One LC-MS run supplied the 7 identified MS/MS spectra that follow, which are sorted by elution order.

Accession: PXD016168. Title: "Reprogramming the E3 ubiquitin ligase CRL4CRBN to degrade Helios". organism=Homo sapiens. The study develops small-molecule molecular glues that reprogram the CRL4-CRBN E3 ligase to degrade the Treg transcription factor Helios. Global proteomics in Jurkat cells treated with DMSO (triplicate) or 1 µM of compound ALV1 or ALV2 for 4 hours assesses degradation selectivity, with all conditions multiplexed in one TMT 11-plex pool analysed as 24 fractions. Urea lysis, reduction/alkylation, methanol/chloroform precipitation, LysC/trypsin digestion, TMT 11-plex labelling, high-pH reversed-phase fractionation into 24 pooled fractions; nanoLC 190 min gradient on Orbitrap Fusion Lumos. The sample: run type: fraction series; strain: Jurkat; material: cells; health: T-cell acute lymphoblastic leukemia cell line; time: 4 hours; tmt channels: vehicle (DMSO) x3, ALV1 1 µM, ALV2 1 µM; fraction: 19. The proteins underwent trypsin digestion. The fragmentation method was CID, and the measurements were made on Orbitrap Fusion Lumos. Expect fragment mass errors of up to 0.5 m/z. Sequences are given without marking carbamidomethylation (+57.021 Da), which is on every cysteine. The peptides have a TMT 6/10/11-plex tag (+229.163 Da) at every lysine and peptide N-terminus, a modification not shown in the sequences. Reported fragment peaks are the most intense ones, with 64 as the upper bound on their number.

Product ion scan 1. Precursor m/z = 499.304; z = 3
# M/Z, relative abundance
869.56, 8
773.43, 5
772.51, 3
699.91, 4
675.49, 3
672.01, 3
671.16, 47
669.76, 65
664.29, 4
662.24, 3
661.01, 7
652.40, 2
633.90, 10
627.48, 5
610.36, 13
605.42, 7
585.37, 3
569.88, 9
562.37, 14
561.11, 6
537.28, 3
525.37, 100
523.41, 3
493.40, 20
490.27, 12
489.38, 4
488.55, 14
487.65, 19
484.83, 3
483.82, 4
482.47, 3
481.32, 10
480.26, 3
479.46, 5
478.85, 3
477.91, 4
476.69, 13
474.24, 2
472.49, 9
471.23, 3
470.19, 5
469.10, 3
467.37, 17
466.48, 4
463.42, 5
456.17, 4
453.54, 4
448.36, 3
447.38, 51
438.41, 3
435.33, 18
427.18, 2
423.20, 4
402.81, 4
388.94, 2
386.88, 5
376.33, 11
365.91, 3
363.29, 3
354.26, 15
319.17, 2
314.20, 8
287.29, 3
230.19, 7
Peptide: GPSRPPLDAK 99%
Mods: only the fixed ones; Calculated mass: 1494.8924 Da; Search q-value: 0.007; Source protein: DNA dC->dU-editing enzyme APOBEC-3G (APOBEC3G, Q9HC16)
Fragment assignments:
525.37 → b(8) 2+
447.38 → y(2)
493.40 → precursor-H2O 3+
435.33 → y(6) 2+
562.37 → y(3)
610.36 → b(4)-NH3
376.33 → y(1)
314.20 → b(4) 2+
869.56 → y(6)
605.42 → y(9) 2+
386.88 → y(5) 2+
627.48 → b(4)
448.36 → y(2) isotope
772.51 → y(5)
287.29 → b(1)
675.49 → y(4)

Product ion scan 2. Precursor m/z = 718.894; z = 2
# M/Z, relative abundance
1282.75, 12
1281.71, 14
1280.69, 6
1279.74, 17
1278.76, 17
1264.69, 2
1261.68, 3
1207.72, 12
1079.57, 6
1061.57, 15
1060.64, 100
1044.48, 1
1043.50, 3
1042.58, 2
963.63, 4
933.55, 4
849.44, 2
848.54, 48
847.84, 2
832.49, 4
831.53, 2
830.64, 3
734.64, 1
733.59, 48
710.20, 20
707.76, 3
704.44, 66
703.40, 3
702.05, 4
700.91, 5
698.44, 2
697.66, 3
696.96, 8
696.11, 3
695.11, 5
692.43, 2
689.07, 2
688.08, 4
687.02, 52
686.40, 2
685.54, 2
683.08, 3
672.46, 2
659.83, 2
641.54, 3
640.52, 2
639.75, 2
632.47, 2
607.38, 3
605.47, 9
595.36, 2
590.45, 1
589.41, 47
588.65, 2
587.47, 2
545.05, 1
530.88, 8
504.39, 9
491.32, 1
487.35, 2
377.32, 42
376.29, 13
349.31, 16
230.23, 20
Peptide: FPDDQTQK 99%
Mods: only the fixed ones; Calculated mass: 1435.7713 Da; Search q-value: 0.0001; Source protein: Golgin subfamily A member 4 (GOLGA4, Q13439)
Fragment assignments:
1060.64 → y(7)
704.44 → b(4)
848.54 → y(5)
733.59 → y(4)
589.41 → b(3)
377.32 → b(1)
710.20 → precursor-H2O 2+
349.31 → a(1)
376.29 → y(1)
504.39 → y(2)
605.47 → y(3)
530.88 → y(7) 2+
832.49 → b(5)
933.55 → b(6)
963.63 → y(6)
830.64 → y(5)-H2O
849.44 → y(5) isotope
487.35 → y(2)-NH3
1042.58 → y(7)-H2O
587.47 → y(3)-H2O
734.64 → y(4) isotope
590.45 → b(3) isotope

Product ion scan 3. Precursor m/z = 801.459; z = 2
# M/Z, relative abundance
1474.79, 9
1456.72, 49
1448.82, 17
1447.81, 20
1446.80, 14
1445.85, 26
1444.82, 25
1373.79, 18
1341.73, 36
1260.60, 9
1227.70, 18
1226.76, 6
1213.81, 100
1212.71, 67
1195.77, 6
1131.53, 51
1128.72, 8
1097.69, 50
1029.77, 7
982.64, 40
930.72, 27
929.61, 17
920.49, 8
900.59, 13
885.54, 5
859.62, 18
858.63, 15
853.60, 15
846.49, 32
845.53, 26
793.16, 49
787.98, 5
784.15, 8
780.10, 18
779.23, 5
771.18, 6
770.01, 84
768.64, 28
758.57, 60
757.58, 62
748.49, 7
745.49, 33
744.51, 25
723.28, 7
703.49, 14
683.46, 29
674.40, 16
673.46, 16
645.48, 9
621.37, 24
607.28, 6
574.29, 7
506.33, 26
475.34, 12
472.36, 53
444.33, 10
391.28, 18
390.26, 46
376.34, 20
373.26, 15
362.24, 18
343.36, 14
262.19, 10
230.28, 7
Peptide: CPSVATPGQVK 99%
Mods: only the fixed ones; Calculated mass: 1600.9013 Da; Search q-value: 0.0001; Source protein: E3 ubiquitin-protein ligase RNF14 (RNF14, Q9UBS8)
Fragment assignments:
1212.71 → y(10)
757.58 → y(5)
390.26 → b(1)
845.53 → b(6)
744.51 → b(5)
376.34 → y(1)
362.24 → a(1)
929.61 → y(7)
673.46 → b(4)
858.63 → y(6)
475.34 → y(2)
645.48 → a(4)
574.29 → b(3)
607.28 → y(10) 2+
1226.76 → b(10)
1195.77 → y(10)-NH3

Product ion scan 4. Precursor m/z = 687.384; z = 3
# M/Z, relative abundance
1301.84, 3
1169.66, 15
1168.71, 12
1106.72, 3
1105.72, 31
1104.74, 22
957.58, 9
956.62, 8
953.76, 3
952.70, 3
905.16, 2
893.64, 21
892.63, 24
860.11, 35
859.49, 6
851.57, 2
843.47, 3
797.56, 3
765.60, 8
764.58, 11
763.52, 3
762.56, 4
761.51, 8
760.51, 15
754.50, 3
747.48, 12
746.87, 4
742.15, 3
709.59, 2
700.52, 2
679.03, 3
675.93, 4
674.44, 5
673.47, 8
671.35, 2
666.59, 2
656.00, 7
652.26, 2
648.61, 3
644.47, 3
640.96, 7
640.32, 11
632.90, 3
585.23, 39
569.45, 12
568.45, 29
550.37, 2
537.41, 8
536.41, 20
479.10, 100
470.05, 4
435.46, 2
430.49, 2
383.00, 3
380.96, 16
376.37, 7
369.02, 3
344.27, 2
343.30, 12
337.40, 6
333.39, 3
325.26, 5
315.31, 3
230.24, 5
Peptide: LPQPVQPDPVSHCK 99%
Mods: only the fixed ones; Calculated mass: 2059.1290 Da; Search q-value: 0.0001; Source protein: Integrin beta-1 (ITGB1, P05556)
Fragment assignments:
479.10 → y(6) 2+
585.23 → y(8) 2+
568.45 → b(3)
892.63 → b(6)
1104.74 → b(8)
536.41 → y(2)
380.96 → y(4) 2+
760.51 → y(4)
1168.71 → y(8)
343.30 → b(1)
569.45 → b(3) isotope
764.58 → b(5)
640.32 → y(9)-NH3 2+ or y(9)-H2O 2+
956.62 → y(6)
673.47 → y(3)
537.41 → y(2) isotope
761.51 → y(4) isotope
376.37 → y(1)
337.40 → y(3) 2+
674.44 → y(3) isotope
315.31 → a(1)
550.37 → b(3)-H2O
430.49 → y(5) 2+

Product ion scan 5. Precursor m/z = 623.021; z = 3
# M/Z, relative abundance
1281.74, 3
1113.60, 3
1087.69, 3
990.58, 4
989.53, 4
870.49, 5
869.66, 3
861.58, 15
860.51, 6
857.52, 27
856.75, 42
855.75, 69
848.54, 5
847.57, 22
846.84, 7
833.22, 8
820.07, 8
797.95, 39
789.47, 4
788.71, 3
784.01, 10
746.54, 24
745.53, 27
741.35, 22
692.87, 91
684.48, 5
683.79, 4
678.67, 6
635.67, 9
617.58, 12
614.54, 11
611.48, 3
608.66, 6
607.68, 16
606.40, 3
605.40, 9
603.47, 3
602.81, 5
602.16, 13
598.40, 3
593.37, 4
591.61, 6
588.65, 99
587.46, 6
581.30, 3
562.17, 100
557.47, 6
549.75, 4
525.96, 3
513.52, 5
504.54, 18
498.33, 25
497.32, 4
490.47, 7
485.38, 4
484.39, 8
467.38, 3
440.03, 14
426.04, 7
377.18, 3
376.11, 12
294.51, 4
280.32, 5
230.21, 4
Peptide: KYQEDFNPLVR 99%
Mods: only the fixed ones; Calculated mass: 1866.0405 Da; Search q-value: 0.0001; Source protein: Queuine tRNA-ribosyltransferase accessory subunit 2 (QTRT2, Q9H974)
Fragment assignments:
562.17 → b(5) 2+
692.87 → b(7) 2+
745.53 → y(6)
741.35 → b(8) 2+
504.54 → b(4) 2+
861.58 → b(3)-NH3
440.03 → b(3) 2+
376.11 → b(2) 2+
635.67 → b(6) 2+
484.39 → y(4)
587.46 → b(1)
990.58 → b(4)-NH3
598.40 → y(5)
467.38 → y(4)-NH3

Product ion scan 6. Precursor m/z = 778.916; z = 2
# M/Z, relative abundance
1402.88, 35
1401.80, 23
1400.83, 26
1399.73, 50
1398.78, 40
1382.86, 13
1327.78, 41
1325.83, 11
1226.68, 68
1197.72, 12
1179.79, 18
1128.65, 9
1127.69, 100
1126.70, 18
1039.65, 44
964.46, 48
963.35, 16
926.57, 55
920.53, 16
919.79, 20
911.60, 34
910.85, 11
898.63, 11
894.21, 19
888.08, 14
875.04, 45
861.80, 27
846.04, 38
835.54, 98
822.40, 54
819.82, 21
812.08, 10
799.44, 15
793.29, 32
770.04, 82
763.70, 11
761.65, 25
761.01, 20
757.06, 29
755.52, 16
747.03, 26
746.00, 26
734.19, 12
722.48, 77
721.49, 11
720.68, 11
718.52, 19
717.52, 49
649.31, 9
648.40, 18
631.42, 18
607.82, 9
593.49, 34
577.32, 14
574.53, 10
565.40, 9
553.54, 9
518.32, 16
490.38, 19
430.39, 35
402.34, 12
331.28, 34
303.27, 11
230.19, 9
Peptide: TVYEGFISAQGR 99%
Mods: only the fixed ones; Calculated mass: 1555.8197 Da; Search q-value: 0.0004; Source protein: E3 ubiquitin-protein ligase FANCL (FANCL, Q9NW38)
Fragment assignments:
1127.69 → y(10)
835.54 → y(8)
770.04 → precursor-H2O 2+
722.48 → b(4)
1226.68 → y(11)
926.57 → b(6)
964.46 → y(9)
1039.65 → b(7)
430.39 → b(2)
593.49 → b(3)
331.28 → b(1)
1179.79 → b(9)-H2O
631.42 → y(6)
1126.70 → b(8)
518.32 → y(5)
1382.86 → b(11)
1197.72 → b(9)
402.34 → a(2)
1325.83 → b(10)
303.27 → a(1)
565.40 → a(3)
1128.65 → y(10) isotope

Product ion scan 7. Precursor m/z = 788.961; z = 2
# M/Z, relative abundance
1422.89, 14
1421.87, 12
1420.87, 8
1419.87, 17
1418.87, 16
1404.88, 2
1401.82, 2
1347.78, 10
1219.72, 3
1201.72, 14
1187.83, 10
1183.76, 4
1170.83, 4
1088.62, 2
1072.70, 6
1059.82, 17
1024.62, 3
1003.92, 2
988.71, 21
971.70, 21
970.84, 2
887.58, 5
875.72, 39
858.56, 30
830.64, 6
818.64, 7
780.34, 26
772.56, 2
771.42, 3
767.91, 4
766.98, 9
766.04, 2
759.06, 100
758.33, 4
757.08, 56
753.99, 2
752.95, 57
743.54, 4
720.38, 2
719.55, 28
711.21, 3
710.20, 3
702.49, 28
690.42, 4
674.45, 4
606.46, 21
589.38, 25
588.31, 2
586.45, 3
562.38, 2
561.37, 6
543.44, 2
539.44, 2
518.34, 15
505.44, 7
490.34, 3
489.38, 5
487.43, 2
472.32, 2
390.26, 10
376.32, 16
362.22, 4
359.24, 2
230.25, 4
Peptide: CQALGVITEK 99%
Mods: only the fixed ones; Calculated mass: 1575.9060 Da; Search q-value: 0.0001; Source protein: GTPase Era, mitochondrial (ERAL1, O75616)
Fragment assignments:
875.72 → y(6)
858.56 → b(6)
719.55 → y(4)
702.49 → b(4)
780.34 → precursor-H2O 2+
589.38 → b(3)
971.70 → b(7) or y(7)-NH3
988.71 → y(7)
606.46 → y(3)
1059.82 → y(8)
376.32 → y(1)
518.34 → b(2)
1201.72 → b(9)
1187.83 → y(9)
390.26 → b(1)
505.44 → y(2)
818.64 → y(5)
1072.70 → b(8)
561.37 → a(3)
830.64 → a(6)
362.22 → a(1)
1170.83 → y(9)-NH3
1183.76 → b(9)-H2O
674.45 → a(4)
970.84 → y(7)-H2O
720.38 → y(4) isotope
487.43 → y(2)-H2O